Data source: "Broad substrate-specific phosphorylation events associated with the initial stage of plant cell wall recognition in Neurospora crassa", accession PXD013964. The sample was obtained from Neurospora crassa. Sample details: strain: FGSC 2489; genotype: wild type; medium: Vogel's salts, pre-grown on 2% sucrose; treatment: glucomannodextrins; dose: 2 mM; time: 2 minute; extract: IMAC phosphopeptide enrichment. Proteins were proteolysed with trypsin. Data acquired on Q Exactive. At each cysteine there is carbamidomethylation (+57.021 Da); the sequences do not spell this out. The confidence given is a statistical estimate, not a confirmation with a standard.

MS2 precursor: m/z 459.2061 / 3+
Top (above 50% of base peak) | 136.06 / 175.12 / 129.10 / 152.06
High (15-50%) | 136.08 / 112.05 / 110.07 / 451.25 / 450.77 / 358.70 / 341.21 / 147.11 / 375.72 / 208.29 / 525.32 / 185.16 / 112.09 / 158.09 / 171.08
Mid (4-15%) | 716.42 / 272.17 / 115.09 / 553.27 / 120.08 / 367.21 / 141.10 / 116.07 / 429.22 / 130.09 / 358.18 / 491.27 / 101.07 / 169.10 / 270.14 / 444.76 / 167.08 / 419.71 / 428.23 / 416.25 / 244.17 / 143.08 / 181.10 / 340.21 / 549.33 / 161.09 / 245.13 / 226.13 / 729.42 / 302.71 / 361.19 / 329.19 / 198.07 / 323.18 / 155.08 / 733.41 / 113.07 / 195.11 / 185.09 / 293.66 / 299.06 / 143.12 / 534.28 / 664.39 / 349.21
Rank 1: S[Phospho]RPQT[Phospho]PSLTTK (high)
PTMs: phosphorylation on S1 and phosphorylation on T5
Molecular formula: C51H92N16O24P2
Calculated monoisotopic mass: 1374.5946 Da
Mass error: +1.4 ppm
Matched intensity: 18%
Cleavages seen: 3 of 10
From protein: Cutinase transcription factor 1 alpha (NCU08000, Q7SAP0)
Protein positions: 803-813
Taxon: Neurospora crassa
Order not shown by the fragments: S1-P6, S7-L8
Ion assignments: [(129.10, "y1-H2O"), (147.11, "y1"), (112.09, "R-NH3 immonium"), (116.07, "y2-NH3^2"), (130.09, "y1-NH3"), (101.07, "Q immonium"), (549.33, "y5"), (226.13, "b2-H3PO4"), (729.42, "y7-H3PO4"), (323.18, "b3-H3PO4"), (349.21, "y3")]